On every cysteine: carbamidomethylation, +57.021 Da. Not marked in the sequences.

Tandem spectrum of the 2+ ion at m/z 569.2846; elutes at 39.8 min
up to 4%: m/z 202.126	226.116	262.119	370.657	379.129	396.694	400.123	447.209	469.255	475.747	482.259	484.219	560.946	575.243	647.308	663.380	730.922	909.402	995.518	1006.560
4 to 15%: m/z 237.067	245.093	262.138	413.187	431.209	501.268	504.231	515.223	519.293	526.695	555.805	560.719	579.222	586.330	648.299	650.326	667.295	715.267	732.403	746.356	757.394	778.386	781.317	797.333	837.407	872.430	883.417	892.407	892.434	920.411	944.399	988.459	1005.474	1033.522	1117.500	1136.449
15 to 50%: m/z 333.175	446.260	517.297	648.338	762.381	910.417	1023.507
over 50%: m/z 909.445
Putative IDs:
1. DIFNMALADK: 99%
Modifications: none; Chemical formula: C50H80N12O16S; Calculated mass: 1136.5536 Da; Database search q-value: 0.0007; Source protein: Deoxyhypusine synthase-like protein (CC_0359, Q9AB72); Precursor neutral mass: 1136.555 Da
Annotated peaks:
262.119 int FN
262.138 y2
333.175 y3
446.260 y4
517.297 y5
648.338 y6
762.381 y7
892.434 y8-NH3
909.445 y8

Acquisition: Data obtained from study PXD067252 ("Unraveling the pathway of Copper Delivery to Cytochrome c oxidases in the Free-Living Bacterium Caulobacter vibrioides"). Derived from Caulobacter vibrioides NA1000. Sample details: strain: NA1000; material: whole cells. Enzyme used for proteolysis: trypsin. Source instrument: timsTOF Pro.